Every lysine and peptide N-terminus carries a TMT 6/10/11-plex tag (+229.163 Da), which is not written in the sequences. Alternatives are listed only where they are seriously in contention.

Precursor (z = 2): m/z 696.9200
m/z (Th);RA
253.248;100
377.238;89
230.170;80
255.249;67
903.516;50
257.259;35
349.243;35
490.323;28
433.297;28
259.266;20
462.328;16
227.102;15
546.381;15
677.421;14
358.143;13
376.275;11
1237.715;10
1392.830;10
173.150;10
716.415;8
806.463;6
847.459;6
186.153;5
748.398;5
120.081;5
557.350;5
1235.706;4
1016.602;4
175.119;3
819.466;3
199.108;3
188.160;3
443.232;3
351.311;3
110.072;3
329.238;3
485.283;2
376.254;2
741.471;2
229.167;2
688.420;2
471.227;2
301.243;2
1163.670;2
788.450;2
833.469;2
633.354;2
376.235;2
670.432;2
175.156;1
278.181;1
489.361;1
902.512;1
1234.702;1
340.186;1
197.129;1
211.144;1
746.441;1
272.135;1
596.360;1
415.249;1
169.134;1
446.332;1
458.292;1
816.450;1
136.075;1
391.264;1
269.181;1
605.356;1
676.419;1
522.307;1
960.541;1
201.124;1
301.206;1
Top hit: FIPEMIGK
Match confidence: firm
Mods: only the fixed ones
Elemental formula: C60[13C]8H111N11[15N]2O15S
Calculated monoisotopic mass: 1391.8252 Da
Bonds covered: 7 of 7
Precursor neutral mass: 1391.825 Da
Residues the ladder does not order: none
Labelled peaks: y1 = 376.275, y2 = 433.297, y3 = 546.381, y4 = 677.421, y5 = 806.463, y6 = 903.516, y7 = 1016.602, b1 = 377.238, b2 = 490.323, b4 = 716.415, b5 = 847.459, b6 = 960.541, y5-H2O = 788.450, a1 = 349.243, a2 = 462.328, a4 = 688.420, a5 = 819.466, p = 1392.830, int PE-CO = 199.108, int IP = 211.144, int PE = 227.102, int IPE = 340.186, int PEM = 358.143, int IPEM = 471.227, immonium F = 120.081, whole tag = 230.170

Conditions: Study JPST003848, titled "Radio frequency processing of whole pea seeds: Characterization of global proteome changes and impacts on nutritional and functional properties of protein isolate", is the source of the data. The sample is from Lathyrus oleraceus subsp. oleraceus. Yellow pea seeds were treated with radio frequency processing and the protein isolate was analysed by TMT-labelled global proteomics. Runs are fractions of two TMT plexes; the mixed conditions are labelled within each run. enzyme=trypsin. Run on Q Exactive.